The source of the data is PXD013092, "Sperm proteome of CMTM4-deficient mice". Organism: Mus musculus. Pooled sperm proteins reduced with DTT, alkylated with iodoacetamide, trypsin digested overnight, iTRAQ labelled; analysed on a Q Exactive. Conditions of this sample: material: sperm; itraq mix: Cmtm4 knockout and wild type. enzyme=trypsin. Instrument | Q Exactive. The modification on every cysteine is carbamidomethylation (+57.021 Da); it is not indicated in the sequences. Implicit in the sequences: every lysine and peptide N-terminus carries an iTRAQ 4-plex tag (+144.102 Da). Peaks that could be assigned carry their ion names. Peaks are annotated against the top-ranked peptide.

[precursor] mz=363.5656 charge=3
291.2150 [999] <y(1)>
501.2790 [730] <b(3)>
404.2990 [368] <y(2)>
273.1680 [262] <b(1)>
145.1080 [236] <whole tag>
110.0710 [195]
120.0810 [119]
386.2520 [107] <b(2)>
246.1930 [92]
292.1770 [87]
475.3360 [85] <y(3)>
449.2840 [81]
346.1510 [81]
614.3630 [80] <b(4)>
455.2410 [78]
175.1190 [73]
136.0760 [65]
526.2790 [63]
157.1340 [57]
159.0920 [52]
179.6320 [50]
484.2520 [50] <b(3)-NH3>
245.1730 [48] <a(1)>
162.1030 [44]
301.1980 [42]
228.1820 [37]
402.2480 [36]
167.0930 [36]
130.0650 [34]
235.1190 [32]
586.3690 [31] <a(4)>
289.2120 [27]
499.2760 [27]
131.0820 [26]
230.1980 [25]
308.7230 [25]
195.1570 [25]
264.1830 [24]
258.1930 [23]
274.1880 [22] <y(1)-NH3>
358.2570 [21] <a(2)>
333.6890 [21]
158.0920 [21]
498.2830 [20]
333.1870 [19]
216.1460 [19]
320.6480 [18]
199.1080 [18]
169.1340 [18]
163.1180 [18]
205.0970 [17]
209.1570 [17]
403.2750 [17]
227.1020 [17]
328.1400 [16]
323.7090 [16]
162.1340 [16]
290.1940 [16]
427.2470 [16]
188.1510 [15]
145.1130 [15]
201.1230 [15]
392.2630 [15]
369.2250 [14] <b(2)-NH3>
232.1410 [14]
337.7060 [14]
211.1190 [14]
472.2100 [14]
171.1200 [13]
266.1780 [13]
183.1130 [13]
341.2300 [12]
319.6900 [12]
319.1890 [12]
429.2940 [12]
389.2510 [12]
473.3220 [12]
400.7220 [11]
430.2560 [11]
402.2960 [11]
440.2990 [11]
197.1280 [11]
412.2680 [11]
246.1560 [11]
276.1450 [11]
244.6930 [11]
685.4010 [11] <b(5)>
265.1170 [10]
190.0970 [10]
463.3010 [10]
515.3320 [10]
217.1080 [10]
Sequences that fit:
#1 QIDLAIK, very likely, 90%
Modified residues: only the fixed ones
Molecular formula: C44[13C]6H89N11[15N]2O13
Precursor error: -8.7 ppm
Matched intensity: 58%
Bond coverage: 6 of 6
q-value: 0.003
From protein: Serine (or cysteine) peptidase inhibitor, clade A (alpha-1 antiproteinase, antitrypsin), member 16 (Serpina16, D3Z660)
Organism: Mus musculus
Neutral mass: 1087.675 Da
Residues whose order the peaks leave open: none